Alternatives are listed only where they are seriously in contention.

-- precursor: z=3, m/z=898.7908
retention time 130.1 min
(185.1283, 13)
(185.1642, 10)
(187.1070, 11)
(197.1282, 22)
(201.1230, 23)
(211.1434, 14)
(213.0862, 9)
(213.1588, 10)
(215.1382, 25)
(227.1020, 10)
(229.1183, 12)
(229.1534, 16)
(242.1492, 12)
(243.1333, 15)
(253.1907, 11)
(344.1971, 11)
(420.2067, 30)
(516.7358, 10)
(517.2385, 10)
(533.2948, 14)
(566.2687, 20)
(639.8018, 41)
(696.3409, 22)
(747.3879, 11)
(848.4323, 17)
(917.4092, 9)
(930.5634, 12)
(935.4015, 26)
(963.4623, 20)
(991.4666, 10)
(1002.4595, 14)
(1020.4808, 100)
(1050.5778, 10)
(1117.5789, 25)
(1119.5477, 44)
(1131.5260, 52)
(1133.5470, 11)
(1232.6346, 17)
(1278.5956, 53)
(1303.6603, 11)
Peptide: YN[Deamidated]DGLAASAAPVFLALVGDTDVISGEK
P(correct): 80%
Observed mass: 2693.351 Da
Fragment ions: 420.21 y4; 533.29 y5 +I; 747.39 y7 +DV; 848.43 y8 +T; 963.46 y9 +D; 1020.48 y10 +G; 1119.55 y11 +V; 1232.63 y12 +L; 1303.66 y13 +A; 935.40 b10; 1131.53 b12 +PV; 1278.60 b13 +F; 1002.46 y10-H2O; 185.13 internal LA; 185.16 internal LV-CO; 197.13 internal PV; 201.12 internal IS; 213.16 internal LV; 242.15 internal GLA; 344.20 internal PVF

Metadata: Peptides were produced with trypsin as the protease. The mass spectrometer used was Q Exactive Plus, with HCD as the fragmentation method.